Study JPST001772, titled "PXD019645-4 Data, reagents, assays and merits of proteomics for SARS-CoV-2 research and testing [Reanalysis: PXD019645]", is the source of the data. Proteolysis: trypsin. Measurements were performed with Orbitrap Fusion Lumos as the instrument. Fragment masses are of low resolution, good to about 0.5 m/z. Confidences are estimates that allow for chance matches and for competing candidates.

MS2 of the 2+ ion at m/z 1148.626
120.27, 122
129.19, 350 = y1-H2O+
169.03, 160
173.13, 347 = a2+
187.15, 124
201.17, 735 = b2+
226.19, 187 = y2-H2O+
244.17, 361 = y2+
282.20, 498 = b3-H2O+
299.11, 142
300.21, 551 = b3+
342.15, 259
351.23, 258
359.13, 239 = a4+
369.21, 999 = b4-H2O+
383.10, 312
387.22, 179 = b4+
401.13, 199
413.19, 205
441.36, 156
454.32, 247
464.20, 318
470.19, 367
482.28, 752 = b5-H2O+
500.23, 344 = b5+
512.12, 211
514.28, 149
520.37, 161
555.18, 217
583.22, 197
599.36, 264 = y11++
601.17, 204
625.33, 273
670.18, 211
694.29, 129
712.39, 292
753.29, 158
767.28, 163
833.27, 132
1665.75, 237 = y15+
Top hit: SIVSLMPEDQISPVSEVLKPK - 90%
Mods: none | Calculated mass: 2295.2396 Da | Intensity explained: 53% | Precursor neutral mass: 2295.237 Da